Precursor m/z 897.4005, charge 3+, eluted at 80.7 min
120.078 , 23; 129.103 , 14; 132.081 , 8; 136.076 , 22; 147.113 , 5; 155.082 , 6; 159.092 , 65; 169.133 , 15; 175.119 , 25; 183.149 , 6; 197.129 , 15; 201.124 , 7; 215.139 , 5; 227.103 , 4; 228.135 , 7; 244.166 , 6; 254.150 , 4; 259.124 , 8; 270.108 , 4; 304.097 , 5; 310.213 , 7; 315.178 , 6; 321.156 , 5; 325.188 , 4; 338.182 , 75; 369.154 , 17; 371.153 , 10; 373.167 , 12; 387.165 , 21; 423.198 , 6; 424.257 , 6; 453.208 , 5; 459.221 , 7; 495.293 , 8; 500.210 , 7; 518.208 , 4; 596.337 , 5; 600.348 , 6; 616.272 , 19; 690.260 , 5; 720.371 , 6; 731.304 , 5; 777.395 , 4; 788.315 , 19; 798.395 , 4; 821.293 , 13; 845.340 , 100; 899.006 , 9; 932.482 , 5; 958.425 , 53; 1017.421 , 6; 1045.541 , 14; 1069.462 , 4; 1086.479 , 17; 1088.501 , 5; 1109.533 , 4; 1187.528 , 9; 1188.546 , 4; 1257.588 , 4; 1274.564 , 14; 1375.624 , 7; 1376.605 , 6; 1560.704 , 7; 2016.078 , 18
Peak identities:
175.12	y_1+
338.18	y_2+
453.21	y_3+
616.27	y_4+
731.30	y_5+
788.32	y_6+
845.34	y_7+
958.43	y_8+
1086.48	y_9+
1187.53	y_10+
1274.56	y_11+
1375.62	y_12+
1560.70	y_14+
387.17	b_3+
518.21	b_4+
690.26	b_6+
821.29	b_7+
1017.42	b_9+
321.16	y_2-NH3+
1069.46	y_9-NH3+
369.15	b_3-H2O+
169.13	internal-PV-CO
197.13	internal-PV
228.14	internal-IN
304.10	internal-MN[+0.9840]G
310.21	internal-PVI
424.26	internal-PVIN
495.29	internal-PVINA
596.34	internal-PVINAT
136.08	imm. Y
159.09	imm. W
Putative IDs:
* EAWMN[+0.9840]GMPVINATSTQLGGDYDYR (0.98)
PTMs: deamidation on N5
Molecular formula: C116H172N30O40S2
Monoisotopic mass: 2689.1789 Da
Error: +0.3 ppm
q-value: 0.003
Source protein: Methane monooxygenase (MELA_02441, A0A564ZMG2)
Location: 96-119
Protein's organism: Candidatus Methylomirabilis
Neutral mass: 2689.180 Da
Stretches of unproven order: E1-W3, N5-G6, P8-V9, N11-A12

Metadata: Sample species: Candidatus Methylomirabilis lanthanidiphila. The study asks what gives Methylomirabilis lanthanidiphila its polygonal cell shape and identifies its surface layer (S-layer) protein. S-layer patches were enriched from an anaerobic methane-oxidizing bioreactor enrichment culture by SDS boiling and ultracentrifugation, then digested in solution and analysed by shotgun proteomics, including a check for glycosylation. Sample details: material: enriched S-layer patches from bioreactor enrichment culture; medium: nitrite mineral medium with methane; extract: S-layer enrichment (SDS boiling, ultracentrifugation). The enzyme used for digestion was trypsin. Data were collected on Q Exactive.